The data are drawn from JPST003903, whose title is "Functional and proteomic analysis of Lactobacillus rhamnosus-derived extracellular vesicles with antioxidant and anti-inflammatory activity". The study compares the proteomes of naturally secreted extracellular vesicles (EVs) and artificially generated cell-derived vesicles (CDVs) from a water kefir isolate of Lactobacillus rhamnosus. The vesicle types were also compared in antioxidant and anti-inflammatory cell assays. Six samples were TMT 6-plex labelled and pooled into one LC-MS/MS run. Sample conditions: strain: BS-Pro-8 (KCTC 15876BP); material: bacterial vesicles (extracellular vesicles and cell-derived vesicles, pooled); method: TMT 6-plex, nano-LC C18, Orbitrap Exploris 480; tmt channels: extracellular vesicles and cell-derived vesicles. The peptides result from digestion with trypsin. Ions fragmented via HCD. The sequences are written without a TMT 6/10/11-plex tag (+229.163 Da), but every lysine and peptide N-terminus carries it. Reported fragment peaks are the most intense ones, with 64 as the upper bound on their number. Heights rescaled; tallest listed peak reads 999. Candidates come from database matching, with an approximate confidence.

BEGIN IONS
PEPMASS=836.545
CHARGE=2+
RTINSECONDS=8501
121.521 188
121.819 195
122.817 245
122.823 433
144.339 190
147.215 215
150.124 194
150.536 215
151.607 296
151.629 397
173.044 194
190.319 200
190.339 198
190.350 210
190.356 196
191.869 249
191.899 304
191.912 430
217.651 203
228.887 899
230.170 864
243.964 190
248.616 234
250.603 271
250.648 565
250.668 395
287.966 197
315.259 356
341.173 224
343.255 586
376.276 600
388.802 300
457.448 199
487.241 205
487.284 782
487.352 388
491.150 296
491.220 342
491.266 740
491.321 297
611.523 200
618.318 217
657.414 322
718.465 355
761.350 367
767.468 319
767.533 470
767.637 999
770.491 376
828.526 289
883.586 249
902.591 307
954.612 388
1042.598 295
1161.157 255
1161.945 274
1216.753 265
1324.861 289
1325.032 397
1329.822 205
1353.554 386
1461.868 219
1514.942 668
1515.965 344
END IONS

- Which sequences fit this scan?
  ILSNIIATQIK
Confidence in the match: 99%

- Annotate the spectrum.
  y1 376.276 | y4 718.465 | y6 902.591 | y9 1216.753 | y10 1329.822 | b1 343.255 | b4 657.414 | b5 770.491 | b6 883.586 | b7 954.612 | a1 315.259 | tag ion 230.170

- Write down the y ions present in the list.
  y1, y4, y6, y9 and y10.

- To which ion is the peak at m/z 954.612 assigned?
  m/z: 954.612 | Ion: b7 | Description: the first 7 residues (ILSNIIA), charge 1+

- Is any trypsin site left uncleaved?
  No missed cleavages.

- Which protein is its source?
  tRNA N6-adenosine threonylcarbamoyltransferase (tsaD, A0A0D6U5E8), residues 28 to 38.